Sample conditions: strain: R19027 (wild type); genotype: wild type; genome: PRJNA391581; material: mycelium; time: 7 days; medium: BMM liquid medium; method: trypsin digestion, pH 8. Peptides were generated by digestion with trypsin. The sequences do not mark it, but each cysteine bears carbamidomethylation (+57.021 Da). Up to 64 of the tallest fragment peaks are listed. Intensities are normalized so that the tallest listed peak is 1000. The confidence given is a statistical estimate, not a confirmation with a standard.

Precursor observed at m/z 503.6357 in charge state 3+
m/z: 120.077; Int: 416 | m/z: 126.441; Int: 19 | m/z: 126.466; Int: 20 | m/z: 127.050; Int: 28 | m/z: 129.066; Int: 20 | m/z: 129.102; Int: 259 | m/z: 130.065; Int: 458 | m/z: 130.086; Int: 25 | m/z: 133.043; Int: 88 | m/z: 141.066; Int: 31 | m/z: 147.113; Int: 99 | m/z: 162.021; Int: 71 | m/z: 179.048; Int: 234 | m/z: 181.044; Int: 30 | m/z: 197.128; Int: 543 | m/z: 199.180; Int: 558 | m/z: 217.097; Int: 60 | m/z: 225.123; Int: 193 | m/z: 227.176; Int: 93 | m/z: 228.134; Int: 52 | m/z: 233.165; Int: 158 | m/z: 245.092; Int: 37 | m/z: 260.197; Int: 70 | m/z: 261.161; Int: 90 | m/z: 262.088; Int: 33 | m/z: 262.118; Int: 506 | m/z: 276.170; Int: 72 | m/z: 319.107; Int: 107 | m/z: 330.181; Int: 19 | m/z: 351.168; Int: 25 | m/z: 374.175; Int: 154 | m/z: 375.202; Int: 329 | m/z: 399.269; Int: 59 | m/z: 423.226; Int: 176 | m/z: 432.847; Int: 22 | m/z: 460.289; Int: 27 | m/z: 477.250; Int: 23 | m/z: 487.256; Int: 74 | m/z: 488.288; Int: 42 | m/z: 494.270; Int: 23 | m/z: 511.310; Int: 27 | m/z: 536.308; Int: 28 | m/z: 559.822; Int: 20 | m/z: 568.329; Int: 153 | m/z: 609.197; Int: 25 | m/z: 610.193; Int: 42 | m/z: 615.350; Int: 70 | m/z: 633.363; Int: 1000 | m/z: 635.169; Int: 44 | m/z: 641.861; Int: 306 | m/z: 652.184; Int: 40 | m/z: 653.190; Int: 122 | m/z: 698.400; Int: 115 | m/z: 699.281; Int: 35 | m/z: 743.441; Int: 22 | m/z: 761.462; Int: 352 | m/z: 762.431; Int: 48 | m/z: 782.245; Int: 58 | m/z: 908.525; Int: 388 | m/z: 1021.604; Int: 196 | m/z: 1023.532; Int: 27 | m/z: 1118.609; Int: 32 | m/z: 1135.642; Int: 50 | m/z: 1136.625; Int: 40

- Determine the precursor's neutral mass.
  1507.885 Da, i.e. (m/z − 1.00728) × 3.

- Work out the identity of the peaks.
  129.102 is y1-H2O, 130.086 is y1-NH3, 147.113 is y1, 199.180 is a2, 227.176 is b2, 228.134 is internal-NL, 233.165 is internal-LF-CO, 260.197 is y2, 261.161 is internal-LF, 262.118 is internal-FN, 276.170 is internal-FK, 374.175 is internal-PIM[+31.9898], 375.202 is internal-LFN, 423.226 is y3, 460.289 is a4, 487.256 is internal-PIM[+31.9898]L, 488.288 is b4, 511.310 is y8++, 536.308 is y4, 559.822 is y9-NH3++, 568.329 is y9++, 633.363 is y5, 641.861 is y10++, 698.400 is y11++, 761.462 is y6, 908.525 is y7, 1021.604 is y8, 1118.609 is y9-NH3, 1135.642 is y9

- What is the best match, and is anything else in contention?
  LLFNLFKPIM[+31.9898]LK
Confidence: 90%

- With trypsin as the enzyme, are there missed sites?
  Zero missed sites.

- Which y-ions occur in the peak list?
  y1, y2, y3, y4, y5, y6, y7, y8, y9, y10 and y11.